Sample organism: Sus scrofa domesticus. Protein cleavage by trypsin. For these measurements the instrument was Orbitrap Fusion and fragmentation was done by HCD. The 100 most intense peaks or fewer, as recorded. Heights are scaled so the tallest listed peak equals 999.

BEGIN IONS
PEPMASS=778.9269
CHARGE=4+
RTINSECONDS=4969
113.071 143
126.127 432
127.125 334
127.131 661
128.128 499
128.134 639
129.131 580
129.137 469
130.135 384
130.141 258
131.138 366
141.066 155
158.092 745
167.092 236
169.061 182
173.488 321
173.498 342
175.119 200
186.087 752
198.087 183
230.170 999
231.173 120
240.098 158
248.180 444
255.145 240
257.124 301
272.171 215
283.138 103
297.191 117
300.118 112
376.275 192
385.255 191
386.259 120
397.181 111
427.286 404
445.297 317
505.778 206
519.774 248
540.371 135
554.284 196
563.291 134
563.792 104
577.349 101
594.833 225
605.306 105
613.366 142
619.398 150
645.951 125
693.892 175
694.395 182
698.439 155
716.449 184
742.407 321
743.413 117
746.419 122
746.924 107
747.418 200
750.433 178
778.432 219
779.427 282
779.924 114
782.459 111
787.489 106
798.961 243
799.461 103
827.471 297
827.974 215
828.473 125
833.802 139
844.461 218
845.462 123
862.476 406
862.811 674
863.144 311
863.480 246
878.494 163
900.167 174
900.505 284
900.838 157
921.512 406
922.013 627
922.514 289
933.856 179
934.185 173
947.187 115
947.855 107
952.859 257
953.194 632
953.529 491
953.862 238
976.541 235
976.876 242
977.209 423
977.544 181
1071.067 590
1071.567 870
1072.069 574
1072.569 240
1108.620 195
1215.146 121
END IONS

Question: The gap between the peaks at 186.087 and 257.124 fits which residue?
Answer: It works out to 71.037, which fits alanine (A) (residue mass 71.037).

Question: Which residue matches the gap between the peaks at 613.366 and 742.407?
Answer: Delta = 129.041; match: glutamate (E) (residue mass 129.043).

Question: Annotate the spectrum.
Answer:
- 175.119: y1
- 272.171: y2
- 385.255: y3
- 613.366: y5
- 742.407: y6
- 693.892: y10^2+
- 750.433: y11^2+
- 798.961: y12^2+
- 827.471: y13^2+
- 921.512: y15^2+
- 1071.067: y18^2+
- 862.476: y20^3+
- 900.167: y21^3+
- 933.856: y22^3+
- 952.859: y23^3+
- 976.541: y24^3+
- 186.087: b2
- 257.124: b3
- 255.145: y2-NH3
- 169.061: b2-NH3
- 240.098: b3-NH3
- 397.181: b5-H2O
- 158.092: a2
- 300.118: int PSD
- 230.170: intact tag
- 126.127: tag reporter
- 127.125: tag reporter
- 127.131: tag reporter
- 128.128: tag reporter
- 128.134: tag reporter
- 129.131: tag reporter
- 129.137: tag reporter
- 130.135: tag reporter
- 130.141: tag reporter
- 131.138: tag reporter
- 231.173: intact tag 13C
- 694.395: y10^2+ 13C
- 743.413: y6 13C
- 799.461: y12^2+ 13C
- 827.974: y13^2+ 13C
- 828.473: y13^2+ 13C2
- 862.811: y20^3+ 13C
- 863.144: y20^3+ 13C2
- 863.480: y20^3+ 13C3
- 900.505: y21^3+ 13C
- 900.838: y21^3+ 13C2
- 922.013: y15^2+ 13C
- 922.514: y15^2+ 13C2
- 934.185: y22^3+ 13C
- 953.194: y23^3+ 13C
- 953.529: y23^3+ 13C2
- 953.862: y23^3+ 13C3
- 976.876: y24^3+ 13C
- 977.209: y24^3+ 13C2
- 977.544: y24^3+ 13C3
- 1071.567: y18^2+ 13C
- 1072.069: y18^2+ 13C2
- 1072.569: y18^2+ 13C3

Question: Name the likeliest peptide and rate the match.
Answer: NAAGTISK[TMT6plex]PSDSTGPITAK[TMT6plex]DEVELPR
Certainty: 0.99

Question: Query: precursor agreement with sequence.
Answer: Using the theoretical m/z of 778.9277, one obtains an error of -1.0 ppm.